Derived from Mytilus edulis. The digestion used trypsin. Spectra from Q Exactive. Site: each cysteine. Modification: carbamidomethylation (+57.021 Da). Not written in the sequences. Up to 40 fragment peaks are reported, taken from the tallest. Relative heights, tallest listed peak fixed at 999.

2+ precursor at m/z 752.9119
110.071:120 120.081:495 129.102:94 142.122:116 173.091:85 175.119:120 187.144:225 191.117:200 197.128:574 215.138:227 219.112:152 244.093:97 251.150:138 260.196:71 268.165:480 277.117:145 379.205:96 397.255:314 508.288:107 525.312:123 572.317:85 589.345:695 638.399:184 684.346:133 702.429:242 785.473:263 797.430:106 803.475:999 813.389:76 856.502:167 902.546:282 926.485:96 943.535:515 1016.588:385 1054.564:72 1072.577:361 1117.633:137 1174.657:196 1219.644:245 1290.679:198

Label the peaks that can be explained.
| m/z | ion |
|---|---|
| 260.196 | y2 |
| 397.255 | y3 |
| 525.312 | y4 |
| 638.399 | y5 |
| 856.502 | y7 |
| 943.535 | y8 |
| 1072.577 | y9 |
| 1219.644 | y10 |
| 1290.679 | y11 |
| 215.138 | b2 |
| 129.102 | y1-18 |
| 508.288 | y4-17 |
| 1054.564 | y9-18 |
| 197.128 | b2-18 |
| 268.165 | b3-18 |
| 187.144 | a2 |
| 173.091 | TA internal |
| 191.117 | AF-28 internal |
| 219.112 | AF internal |
| 251.150 | HI internal |
| 277.117 | FE internal |
| 379.205 | LQH internal |
| 110.071 | immonium H |
| 120.081 | immonium F |

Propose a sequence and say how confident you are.
ITAFESAFLQHIK, 99%
Further peaks fit a co-eluting peptide: GDASGTNVTLPAVFR, 2+, precursor 752.89. Ions: y1 175.119, b3 244.093, y5 589.345, y6 702.429, y7 803.475, y8 902.546, y9 1016.588, y10 1117.633, y11 1174.657